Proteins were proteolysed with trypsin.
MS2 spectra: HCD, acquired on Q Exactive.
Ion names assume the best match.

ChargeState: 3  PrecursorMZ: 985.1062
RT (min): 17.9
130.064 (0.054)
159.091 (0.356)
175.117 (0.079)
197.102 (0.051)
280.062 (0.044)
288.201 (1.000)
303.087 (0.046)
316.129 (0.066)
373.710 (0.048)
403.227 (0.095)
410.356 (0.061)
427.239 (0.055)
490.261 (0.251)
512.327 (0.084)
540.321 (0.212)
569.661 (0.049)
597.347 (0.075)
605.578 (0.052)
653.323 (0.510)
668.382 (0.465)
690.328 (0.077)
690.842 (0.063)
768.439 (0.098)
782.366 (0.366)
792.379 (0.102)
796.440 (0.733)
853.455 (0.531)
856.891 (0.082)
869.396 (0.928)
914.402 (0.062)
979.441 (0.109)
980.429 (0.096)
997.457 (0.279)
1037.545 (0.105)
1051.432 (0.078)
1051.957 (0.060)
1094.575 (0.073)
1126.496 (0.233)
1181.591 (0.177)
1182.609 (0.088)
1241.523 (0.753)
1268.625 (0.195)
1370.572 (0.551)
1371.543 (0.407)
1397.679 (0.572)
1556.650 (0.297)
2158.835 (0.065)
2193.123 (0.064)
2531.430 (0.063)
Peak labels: 159.091 immonium W; 175.117 y1; 197.102 b2-NH3; 288.201 y2; 316.129 EW internal; 403.227 y3; 427.239 b5; 490.261 y4; 512.327 a6; 540.321 b6; 597.347 b7; 653.323 y5; 668.382 b8; 690.328 b16-H2O²⁺; 768.439 a9; 782.366 y6; 792.379 b17²⁺; 796.440 b9; 853.455 b10; 856.891 b18²⁺; 869.396 y7; 914.402 b19²⁺; 979.441 p-NH3³⁺; 980.429 y8-NH3; 997.457 y8; 1037.545 b12; 1094.575 b13; 1126.496 y9; 1181.591 b14; 1241.523 y10; 1268.625 b15; 1370.572 y11; 1397.679 b16; 1556.650 y12
Peptide: GRVGGLGAQGPSGSSEWEDEQSEYSDIR, 0.99
Modifications: none
Molecular formula: C122H185N37O49
Calculated monoisotopic mass: 2952.3122 Da
Precursor error: -5.2 ppm
Cleavages seen: 22 of 27
Order not shown by the fragments: G1-G5, P11-S12